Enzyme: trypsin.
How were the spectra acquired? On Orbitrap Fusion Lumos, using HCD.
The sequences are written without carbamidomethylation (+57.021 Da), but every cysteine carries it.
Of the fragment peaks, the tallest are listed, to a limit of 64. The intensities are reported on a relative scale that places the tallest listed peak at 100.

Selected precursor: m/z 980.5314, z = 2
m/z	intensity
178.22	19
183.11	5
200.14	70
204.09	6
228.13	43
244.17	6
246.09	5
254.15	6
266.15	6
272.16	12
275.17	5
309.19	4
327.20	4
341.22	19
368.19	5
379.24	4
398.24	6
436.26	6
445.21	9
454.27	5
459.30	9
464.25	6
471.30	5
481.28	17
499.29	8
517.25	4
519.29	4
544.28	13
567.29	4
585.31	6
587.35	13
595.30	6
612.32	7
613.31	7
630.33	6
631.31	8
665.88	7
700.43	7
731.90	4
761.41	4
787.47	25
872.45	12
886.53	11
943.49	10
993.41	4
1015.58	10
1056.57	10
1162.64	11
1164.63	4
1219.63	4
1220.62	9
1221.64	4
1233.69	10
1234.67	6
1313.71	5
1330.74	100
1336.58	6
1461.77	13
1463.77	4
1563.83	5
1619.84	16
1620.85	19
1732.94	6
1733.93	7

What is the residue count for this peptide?
18 residues long.

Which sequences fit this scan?
NILGTMPAFEVSLQALQK
Certainty: 99%

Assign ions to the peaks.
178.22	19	?
183.11	5	?
200.14	70	a2
204.09	6	?
228.13	43	b2
244.17	6	?
246.09	5	?
254.15	6	internal LGT-H2O
266.15	6	?
272.16	12	internal LGT
275.17	5	y2
309.19	4	?
327.20	4	?
341.22	19	b3
368.19	5	?
379.24	4	?
398.24	6	b4
436.26	6	?
445.21	9	internal PAFE
454.27	5	?
459.30	9	y4
464.25	6	?
471.30	5	a5
481.28	17	b5-H2O
499.29	8	b5
517.25	4	?
519.29	4	?
544.28	13	internal PAFEV
567.29	4	?
585.31	6	?
587.35	13	y5
595.30	6	?
612.32	7	b6-H2O
613.31	7	b6-NH3
630.33	6	b6
631.31	8	?
665.88	7	y12²⁺
700.43	7	y6
731.90	4	?
761.41	4	?
787.47	25	y7
872.45	12	?
886.53	11	y8
943.49	10	?
993.41	4	?
1015.58	10	y9
1056.57	10	?
1162.64	11	y10
1164.63	4	?
1219.63	4	?
1220.62	9	?
1221.64	4	?
1233.69	10	y11
1234.67	6	?
1313.71	5	y12-NH3
1330.74	100	y12
1336.58	6	?
1461.77	13	y13
1463.77	4	?
1563.83	5	?
1619.84	16	y15
1620.85	19	y15+i
1732.94	6	y16
1733.93	7	?